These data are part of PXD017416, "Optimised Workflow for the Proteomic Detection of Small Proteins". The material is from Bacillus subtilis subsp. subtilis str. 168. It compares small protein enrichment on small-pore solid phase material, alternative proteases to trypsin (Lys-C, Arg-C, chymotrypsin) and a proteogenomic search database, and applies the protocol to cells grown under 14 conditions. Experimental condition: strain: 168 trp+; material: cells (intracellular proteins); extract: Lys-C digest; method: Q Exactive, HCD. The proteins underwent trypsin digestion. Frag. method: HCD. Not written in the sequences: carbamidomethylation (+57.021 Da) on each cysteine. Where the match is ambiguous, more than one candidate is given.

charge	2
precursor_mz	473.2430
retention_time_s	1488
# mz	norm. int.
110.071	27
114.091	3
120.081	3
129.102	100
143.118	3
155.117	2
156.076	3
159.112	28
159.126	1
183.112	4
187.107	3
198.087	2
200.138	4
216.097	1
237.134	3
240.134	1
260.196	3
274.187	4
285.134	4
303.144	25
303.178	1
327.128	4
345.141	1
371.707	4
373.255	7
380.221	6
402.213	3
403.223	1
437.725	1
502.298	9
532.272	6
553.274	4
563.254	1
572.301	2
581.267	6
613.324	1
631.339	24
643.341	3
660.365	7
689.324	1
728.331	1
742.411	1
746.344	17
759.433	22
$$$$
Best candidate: AKGGTEVHF
Confidence: 0.99
Modified residues: none; Error: -0.1 ppm; Explained intensity: 28%; Backbone bonds with an ion: 5 of 8; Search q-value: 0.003; Source protein: Large ribosomal subunit protein uL16 (rplP, P14577); Residues: 21-29; Species: Bacillus subtilis; Measured neutral mass: 944.471 Da; Cleavage: one end was not made by the enzyme
Fragment assignments: 303.144: y2, 402.213: y3, 689.324: y6, 746.344: y7, 437.725: y8(2+), 200.138: b2, 643.341: b7, 285.134: y2-H2O, 728.331: y7-H2O, 183.112: b2-NH3, 240.134: b3-NH3, 198.087: internal-GGT-H2O, 216.097: internal-GGT, 345.141: internal-GGTE, 110.071: immonium H, 120.081: immonium F